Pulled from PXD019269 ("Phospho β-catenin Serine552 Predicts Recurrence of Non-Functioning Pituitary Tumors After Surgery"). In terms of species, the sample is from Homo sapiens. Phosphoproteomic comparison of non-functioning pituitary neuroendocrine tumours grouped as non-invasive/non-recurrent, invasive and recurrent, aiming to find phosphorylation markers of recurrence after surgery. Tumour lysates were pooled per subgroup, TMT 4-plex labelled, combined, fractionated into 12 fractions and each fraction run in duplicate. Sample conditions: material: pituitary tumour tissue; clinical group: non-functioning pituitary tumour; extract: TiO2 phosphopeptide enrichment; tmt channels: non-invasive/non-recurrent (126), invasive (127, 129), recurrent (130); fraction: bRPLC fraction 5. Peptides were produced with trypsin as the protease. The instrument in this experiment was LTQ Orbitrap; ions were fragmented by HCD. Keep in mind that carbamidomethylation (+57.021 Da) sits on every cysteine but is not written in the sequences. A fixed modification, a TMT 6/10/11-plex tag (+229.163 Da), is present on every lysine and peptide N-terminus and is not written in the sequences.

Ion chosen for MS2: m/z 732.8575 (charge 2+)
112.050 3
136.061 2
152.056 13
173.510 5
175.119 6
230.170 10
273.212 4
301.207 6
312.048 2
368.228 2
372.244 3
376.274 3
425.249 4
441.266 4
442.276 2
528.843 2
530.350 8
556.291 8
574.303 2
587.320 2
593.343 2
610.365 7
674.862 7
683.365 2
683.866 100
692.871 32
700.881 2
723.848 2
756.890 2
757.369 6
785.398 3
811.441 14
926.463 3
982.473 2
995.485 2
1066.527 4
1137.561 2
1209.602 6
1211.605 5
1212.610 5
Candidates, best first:
1) AAS[Phospho]DSNPAGPLR, probability 99%
Modifications: phosphorylation on S3 | Bonds covered: 7 of 11 | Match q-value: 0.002
Fragment ions:
mz,ion
683.87,precursor-98^2
811.44,y(8)
230.17,whole tag
556.29,b(4)-98
610.37,y(6)
175.12,y(1)
757.37,b(6)-98
301.21,b(1)
441.27,b(3)-98
1066.53,y(11)-98
425.25,y(4)-17
273.21,a(1)
926.46,y(9)
372.24,b(2)
982.47,b(9)-98
723.85,precursor-18^2
368.23,y(3)-17
442.28,y(4)
995.49,y(10)-98
593.34,y(6)-17